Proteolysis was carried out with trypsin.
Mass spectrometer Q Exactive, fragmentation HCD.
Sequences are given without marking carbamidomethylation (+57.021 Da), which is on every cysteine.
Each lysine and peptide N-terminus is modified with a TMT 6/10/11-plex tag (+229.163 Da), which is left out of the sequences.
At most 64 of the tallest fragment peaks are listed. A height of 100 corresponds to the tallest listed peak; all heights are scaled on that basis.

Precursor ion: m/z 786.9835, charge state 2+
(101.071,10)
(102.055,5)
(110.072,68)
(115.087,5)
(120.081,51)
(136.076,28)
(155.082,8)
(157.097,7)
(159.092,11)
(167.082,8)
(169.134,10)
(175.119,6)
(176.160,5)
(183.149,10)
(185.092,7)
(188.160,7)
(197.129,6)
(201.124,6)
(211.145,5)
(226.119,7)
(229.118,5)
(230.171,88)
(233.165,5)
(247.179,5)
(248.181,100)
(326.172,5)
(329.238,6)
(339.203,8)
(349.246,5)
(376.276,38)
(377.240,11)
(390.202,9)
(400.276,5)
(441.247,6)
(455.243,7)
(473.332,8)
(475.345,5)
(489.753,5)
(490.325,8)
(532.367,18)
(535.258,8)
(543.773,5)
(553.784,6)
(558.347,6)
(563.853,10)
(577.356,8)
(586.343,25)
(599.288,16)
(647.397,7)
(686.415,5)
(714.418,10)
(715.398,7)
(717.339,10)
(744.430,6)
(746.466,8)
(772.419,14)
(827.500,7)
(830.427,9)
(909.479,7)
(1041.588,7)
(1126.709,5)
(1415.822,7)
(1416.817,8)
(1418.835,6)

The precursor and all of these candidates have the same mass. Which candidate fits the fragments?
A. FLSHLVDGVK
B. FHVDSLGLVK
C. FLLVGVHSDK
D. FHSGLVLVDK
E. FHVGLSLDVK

FLSHLVDGVK, listed as A. Matched ions (b and y): 11 for A, 3 for B, 4 for C, 2 for D and 3 for E.

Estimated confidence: near certain
What each peak is:
imm H 110.07
imm F 120.08
cleaved tag 230.17
a(1)+ 349.25
y(1)+ 376.28
b(1)+ 377.24
y(2)+ 475.35
b(2)+ 490.33
y(3)+ 532.37
b(3)+ 577.36
y(4)+ 647.40
b(4)+ 714.42
y(5)+ 746.47
b(5)+ 827.50
b(7)+ 1041.59